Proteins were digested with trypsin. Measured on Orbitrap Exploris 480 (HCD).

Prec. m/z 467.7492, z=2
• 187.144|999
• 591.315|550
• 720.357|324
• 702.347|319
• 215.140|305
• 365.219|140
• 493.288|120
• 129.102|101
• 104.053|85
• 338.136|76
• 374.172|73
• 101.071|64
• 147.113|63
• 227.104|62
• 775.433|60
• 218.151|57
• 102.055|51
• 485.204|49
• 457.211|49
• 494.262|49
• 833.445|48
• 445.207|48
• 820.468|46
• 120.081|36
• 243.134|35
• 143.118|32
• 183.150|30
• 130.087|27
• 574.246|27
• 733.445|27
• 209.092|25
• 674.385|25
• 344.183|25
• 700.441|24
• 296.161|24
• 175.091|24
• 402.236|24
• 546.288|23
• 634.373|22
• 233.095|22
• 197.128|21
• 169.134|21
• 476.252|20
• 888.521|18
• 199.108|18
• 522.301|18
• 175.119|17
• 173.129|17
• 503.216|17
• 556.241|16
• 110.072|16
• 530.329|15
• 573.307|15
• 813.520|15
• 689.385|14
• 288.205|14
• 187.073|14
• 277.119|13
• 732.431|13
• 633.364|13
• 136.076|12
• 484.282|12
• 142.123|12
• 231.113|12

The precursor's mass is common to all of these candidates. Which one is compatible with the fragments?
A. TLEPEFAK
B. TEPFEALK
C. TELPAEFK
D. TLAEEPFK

Option A. The b and y ion matches total 10 for A, 2 for B, 6 for C and 4 for D.

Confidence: secure, 99%
Explained peaks:
ion	m/z
Imm-E	102.055
Imm-F	120.081
y1-H2O	129.102
y1-NH3	130.087
y1	147.113
a2	187.144
b2-H2O	197.128
internal-EP-CO	199.108
internal-EP-H2O	209.092
b2	215.140
y2	218.151
internal-EP	227.104
internal-LE	243.134
internal-EF	277.119
y5++	296.161
b3	344.183
y3	365.219
internal-PEF	374.172
internal-PEFA	445.207
y4-H2O	476.252
y4	494.262
internal-EPEF	503.216
y5-H2O	573.307
y5	591.315
y6-H2O	702.347
y6	720.357
y7	833.445